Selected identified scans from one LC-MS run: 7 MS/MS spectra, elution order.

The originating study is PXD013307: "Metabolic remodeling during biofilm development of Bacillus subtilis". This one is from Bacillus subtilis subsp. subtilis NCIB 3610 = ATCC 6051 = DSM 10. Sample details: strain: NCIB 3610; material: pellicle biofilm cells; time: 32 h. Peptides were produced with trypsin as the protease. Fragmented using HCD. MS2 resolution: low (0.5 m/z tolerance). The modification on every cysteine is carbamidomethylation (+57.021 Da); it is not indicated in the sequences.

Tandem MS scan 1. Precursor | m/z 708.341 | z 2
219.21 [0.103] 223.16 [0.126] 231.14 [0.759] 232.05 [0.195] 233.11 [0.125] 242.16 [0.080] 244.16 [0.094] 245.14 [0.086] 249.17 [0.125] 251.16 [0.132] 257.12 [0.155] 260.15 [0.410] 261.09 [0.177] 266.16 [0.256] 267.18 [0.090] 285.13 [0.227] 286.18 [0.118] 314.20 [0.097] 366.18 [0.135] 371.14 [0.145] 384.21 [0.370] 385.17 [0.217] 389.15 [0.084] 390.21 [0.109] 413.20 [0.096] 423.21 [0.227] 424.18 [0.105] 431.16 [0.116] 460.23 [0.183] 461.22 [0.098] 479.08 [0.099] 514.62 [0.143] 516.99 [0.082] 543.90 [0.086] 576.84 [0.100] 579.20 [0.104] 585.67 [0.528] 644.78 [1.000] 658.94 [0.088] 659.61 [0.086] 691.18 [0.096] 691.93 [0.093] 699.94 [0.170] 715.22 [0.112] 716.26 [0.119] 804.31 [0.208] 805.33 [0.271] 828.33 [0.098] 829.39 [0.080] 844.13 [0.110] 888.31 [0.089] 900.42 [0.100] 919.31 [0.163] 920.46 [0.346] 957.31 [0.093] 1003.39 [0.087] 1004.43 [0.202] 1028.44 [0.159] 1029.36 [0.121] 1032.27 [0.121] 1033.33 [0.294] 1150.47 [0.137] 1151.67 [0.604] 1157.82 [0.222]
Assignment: VFHLDHEDFTR
Certainty: confident, 98%
Molecular formula: C64H90N18O19
Peaks accounted for: 585.67 is y9 2+, 384.21 is b3, 423.21 is y3, 804.31 is y6, 460.23 is y7 2+, 919.31 is y7, 366.18 is b3-H2O, 1032.27 is y8, 219.21 is a2, 658.94 is y10 2+, 516.99 is y8 2+

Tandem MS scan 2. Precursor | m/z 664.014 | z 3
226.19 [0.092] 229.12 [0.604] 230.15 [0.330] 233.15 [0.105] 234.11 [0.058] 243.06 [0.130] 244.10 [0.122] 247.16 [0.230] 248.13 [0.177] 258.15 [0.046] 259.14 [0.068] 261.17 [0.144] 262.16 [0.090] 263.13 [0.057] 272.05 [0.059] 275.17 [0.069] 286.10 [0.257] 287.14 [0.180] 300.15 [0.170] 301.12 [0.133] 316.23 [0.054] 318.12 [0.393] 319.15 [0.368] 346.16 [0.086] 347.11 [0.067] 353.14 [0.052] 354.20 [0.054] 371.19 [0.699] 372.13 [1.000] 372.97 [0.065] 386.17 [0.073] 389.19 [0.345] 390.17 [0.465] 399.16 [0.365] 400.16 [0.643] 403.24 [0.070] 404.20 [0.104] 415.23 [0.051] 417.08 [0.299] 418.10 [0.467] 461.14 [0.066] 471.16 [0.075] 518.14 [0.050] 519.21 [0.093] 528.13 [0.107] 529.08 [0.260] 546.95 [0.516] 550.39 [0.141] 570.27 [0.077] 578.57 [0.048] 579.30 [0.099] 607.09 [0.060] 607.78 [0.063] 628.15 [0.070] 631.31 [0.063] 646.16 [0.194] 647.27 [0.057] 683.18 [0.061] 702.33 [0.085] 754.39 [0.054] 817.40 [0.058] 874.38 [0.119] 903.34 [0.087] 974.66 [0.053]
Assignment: KNQAQLAFDAGEEELAKK
Certainty: confident, 99%
Molecular formula: C86H140N24O30
Peaks accounted for: 371.19 is b3, 243.06 is b2, 874.38 is y16 2+, 226.19 is b2-NH3, 903.34 is y8, 346.16 is y3, 275.17 is y2, 754.39 is b7, 354.20 is b3-NH3, 974.66 is y9, 353.14 is b3-H2O, 258.15 is y2-NH3

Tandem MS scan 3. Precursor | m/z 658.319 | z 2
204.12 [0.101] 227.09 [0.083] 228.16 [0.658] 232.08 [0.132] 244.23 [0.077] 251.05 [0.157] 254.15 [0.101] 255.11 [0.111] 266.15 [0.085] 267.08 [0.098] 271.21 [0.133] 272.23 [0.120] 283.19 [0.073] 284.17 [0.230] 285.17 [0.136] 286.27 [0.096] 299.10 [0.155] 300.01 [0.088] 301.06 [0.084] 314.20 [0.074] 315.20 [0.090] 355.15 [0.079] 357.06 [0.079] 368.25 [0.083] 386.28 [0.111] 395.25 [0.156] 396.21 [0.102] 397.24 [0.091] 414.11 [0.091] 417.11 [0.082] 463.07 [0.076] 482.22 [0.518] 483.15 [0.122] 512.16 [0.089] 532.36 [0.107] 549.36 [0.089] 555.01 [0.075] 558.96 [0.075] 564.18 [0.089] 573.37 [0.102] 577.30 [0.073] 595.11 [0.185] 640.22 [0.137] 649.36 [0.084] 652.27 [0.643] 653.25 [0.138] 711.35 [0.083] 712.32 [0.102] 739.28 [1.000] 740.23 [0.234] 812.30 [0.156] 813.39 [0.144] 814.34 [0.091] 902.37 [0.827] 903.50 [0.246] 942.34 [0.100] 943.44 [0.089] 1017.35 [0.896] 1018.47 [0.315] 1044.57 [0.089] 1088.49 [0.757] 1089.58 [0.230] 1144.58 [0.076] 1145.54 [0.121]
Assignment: GGIADYSGISYGR
Certainty: confident, 99%
Molecular formula: C57H86N16O20
Peaks accounted for: 739.28 is y7, 1017.35 is y9, 902.37 is y8, 1088.49 is y10, 228.16 is b3, 652.27 is y6, 482.22 is y4, 1018.47 is y9 13C, 903.50 is y8 13C, 740.23 is y7 13C, 1089.58 is y10 13C, 595.11 is y5, 395.25 is y3, 299.10 is b4, 653.25 is y6 13C, 271.21 is a4, 232.08 is y2, 483.15 is y4 13C, 414.11 is b5, 649.36 is p-H2O 2+

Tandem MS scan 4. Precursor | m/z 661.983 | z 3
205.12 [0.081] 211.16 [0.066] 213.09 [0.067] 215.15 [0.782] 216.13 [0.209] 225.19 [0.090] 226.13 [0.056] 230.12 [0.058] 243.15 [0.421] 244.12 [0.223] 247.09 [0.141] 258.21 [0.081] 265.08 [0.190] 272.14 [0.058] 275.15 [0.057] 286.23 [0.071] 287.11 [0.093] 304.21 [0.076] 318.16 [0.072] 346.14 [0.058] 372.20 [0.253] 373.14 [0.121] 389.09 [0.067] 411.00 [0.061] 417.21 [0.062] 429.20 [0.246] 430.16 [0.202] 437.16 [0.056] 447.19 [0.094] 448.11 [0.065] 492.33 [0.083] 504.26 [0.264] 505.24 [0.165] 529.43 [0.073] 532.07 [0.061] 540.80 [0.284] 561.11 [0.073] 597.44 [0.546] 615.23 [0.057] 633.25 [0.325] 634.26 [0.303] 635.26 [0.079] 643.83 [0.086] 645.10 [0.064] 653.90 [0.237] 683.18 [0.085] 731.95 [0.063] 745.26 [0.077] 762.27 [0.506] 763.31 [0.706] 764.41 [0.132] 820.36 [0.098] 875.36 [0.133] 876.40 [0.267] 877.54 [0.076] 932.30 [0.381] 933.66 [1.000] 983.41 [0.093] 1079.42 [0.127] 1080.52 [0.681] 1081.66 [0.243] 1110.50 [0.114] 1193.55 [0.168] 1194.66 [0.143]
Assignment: EYNDGVLPLYHMDVYR
Certainty: fairly confident, 90%
Molecular formula: C90H130N22O27S
Peaks accounted for: 763.31 is a7, 597.44 is y9 2+, 504.26 is b4-H2O, 653.90 is y10 2+, 265.08 is a2, 1193.55 is y9, 1194.66 is y9 13C, 820.36 is y6, 983.41 is y7, 683.18 is y5, 492.33 is y7 2+ or b9-H2O 2+, 561.11 is b5-H2O, 389.09 is b3-H2O, 731.95 is y12 2+, 275.15 is b2-H2O, 437.16 is y3

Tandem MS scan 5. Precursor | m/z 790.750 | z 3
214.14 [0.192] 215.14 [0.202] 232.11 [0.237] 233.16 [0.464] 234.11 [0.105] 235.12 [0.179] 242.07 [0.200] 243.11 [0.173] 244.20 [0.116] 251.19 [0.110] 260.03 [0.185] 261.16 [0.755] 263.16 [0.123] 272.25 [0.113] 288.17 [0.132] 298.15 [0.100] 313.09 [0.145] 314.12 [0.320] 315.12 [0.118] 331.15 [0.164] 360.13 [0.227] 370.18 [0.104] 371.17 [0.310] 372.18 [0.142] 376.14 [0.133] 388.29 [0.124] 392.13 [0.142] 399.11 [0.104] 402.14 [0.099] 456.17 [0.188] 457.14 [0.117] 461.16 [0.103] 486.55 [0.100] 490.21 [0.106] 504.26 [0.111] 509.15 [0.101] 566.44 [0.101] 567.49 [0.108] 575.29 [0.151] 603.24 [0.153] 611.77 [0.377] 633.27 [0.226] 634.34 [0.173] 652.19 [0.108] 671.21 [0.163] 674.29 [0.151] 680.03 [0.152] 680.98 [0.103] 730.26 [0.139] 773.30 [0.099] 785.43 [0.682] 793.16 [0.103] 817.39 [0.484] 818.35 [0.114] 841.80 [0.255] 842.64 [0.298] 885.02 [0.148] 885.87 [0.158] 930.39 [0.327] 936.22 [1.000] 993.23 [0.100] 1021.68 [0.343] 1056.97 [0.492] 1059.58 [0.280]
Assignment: QMAGITSPLLHPNDFDFVVIR
Certainty: confident, 99%
Molecular formula: C108H168N28O30S
Peaks accounted for: 611.77 is y10 2+, 314.12 is b3-NH3, 371.17 is b4-NH3, 841.80 is y14 2+, 232.11 is a2, 633.27 is y5, 242.07 is b2-H2O, 260.03 is b2, 331.15 is b3, 680.03 is y11 2+, 575.29 is b11 2+, 885.02 is y15 2+, 313.09 is b3-H2O, 288.17 is y2, 388.29 is b4, 370.18 is b4-H2O or y3-NH3, 793.16 is y13 2+

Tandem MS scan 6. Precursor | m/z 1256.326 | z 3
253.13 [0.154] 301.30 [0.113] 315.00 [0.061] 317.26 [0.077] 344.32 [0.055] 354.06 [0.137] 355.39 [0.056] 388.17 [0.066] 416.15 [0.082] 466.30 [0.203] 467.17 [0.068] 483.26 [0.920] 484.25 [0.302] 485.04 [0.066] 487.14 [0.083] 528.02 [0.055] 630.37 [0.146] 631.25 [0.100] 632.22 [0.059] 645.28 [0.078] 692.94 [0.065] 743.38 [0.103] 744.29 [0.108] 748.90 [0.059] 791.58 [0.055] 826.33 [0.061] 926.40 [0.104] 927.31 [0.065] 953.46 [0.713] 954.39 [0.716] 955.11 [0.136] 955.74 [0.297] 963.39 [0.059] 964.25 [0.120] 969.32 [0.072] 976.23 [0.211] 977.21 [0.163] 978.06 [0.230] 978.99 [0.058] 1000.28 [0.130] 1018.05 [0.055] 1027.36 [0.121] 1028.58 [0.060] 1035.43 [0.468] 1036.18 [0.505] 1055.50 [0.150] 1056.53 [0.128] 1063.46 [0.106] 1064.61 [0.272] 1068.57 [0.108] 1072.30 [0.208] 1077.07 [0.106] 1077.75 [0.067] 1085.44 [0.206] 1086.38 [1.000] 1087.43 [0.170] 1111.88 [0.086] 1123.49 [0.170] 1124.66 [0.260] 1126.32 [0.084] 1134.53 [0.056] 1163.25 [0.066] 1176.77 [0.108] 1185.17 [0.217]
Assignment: TTNVQLLREPETAESFHDTPTLYGIPILFPPNR
Certainty: fairly confident, 90%
Molecular formula: C171H264N44O52
Peaks accounted for: 483.26 is y4, 953.46 is y8, 1035.43 is b18 2+, 484.25 is y4 13C, 976.23 is y17 2+, 1085.44 is b19 2+, 1123.49 is y10, 1055.50 is b9, 630.37 is y5, 1056.53 is b9 13C, 926.40 is b8, 743.38 is y6, 416.15 is b4, 317.26 is b3, 388.17 is a4, 927.31 is b8 13C

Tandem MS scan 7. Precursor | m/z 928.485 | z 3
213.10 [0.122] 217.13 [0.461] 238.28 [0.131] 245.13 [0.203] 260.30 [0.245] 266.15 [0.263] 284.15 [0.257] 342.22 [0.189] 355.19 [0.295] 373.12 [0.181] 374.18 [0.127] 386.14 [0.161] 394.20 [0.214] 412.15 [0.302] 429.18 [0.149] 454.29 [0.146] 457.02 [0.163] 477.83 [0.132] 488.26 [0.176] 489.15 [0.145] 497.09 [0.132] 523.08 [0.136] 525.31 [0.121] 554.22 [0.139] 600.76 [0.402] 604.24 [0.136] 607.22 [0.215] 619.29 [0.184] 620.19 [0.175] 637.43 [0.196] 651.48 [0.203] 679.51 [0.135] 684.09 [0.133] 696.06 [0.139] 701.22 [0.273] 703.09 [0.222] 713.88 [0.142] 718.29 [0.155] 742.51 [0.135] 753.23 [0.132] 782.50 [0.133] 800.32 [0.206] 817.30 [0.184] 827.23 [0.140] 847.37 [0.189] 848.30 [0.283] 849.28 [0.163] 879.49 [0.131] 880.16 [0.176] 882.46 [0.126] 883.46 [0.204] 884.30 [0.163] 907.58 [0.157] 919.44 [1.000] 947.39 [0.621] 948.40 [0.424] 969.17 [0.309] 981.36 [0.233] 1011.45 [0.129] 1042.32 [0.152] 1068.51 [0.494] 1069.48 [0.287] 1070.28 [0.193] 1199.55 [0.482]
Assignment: M(ox)PPSSNAFVPSVAGLIMGGHVVMDLLK
Certainty: confident, 99%
Molecular formula: C124H203N31O35S3
Peaks accounted for: 919.44 is y18 2+, 947.39 is b9, 1068.51 is y10, 1199.55 is y11, 217.13 is a2, 948.40 is b9 13C, 600.76 is y11 2+, 355.19 is y3-H2O, 1069.48 is y10 13C, 848.30 is b8, 701.22 is b7, 245.13 is b2, 651.48 is b13 2+, 847.37 is y25 3+, 619.29 is y5, 817.30 is y7, 373.12 is y3, 488.26 is y4, 849.28 is b8 13C, 718.29 is y6, 1042.32 is y20 2+, 429.18 is b4, 713.88 is y13 2+, 827.23 is y16 2+, 477.83 is y8 2+, 1011.45 is y9